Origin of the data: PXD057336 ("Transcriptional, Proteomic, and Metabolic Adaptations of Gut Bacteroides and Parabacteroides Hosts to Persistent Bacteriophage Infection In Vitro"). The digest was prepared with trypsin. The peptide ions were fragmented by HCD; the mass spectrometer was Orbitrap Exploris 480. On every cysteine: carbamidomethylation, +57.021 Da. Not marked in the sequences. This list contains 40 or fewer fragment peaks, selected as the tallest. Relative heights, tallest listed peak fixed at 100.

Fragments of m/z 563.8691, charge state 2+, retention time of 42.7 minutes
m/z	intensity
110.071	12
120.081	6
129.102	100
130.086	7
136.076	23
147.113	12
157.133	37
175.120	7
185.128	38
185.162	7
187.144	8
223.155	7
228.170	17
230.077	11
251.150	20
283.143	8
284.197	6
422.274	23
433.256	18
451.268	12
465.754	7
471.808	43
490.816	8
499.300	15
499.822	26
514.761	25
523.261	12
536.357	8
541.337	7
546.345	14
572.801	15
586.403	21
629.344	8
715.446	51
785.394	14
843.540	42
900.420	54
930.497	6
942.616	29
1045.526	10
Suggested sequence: AIVKELGLRK (99%)
Modifications: none; Chemical formula: C51H95N15O13; Precursor error: +0.2 ppm; Matched intensity: 55%; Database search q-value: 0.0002; Protein match: Small ribosomal subunit protein uS15 (rpsO, A0A174JL95); Residues: 80-89; Neutral mass: 1125.724 Da; Order not shown by the fragments: A1-I2, L6-R9
Annotated peaks: 147.113: y1, 586.403: y5, 715.446: y6, 843.540: y7, 422.274: y7^2, 942.616: y8, 471.808: y8^2, 185.128: b2, 284.197: b3, 541.337: b5, 490.816: b9^2, 129.102: y1-18, 130.086: y1-17, 157.133: a2, 228.170: int VK